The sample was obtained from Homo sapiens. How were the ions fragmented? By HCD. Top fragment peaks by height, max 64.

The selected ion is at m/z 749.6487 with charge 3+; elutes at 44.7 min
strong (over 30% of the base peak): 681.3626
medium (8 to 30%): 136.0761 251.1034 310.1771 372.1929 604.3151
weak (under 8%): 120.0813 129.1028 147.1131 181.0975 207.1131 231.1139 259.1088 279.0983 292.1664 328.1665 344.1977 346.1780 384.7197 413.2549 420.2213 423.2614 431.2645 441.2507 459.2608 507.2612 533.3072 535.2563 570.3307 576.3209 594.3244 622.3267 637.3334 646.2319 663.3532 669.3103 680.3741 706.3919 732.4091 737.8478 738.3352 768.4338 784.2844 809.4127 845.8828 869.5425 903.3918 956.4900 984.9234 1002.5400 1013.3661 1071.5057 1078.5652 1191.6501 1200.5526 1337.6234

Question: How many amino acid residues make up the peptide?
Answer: Residues: 18.

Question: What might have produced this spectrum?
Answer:
#1 DYYDSEHHEDFEFISGTR [99%]

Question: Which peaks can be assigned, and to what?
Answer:
m/z 120.0813: F immonium
m/z 136.0761: Y immonium
m/z 251.1034: a2+
m/z 279.0983: b2+
m/z 420.2213: y4+
m/z 533.3072: y5+
m/z 646.2319: b10++
m/z 663.3532: y6-NH3+
m/z 669.3103: y11++
m/z 680.3741: y6+
m/z 737.8478: y12++
m/z 784.2844: b12++
m/z 809.4127: y7+
m/z 845.8828: y14++
m/z 903.3918: y15++
m/z 956.4900: y8+
m/z 984.9234: y16++
m/z 1071.5057: y9+
m/z 1200.5526: y10+
m/z 1337.6234: y11+

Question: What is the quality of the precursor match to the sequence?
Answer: The error is +2.4 ppm relative to the theoretical m/z of 749.6469.

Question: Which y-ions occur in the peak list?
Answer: y4, y5, y6, y7, y8, y9, y10, y11, y12, y14, y15 and y16.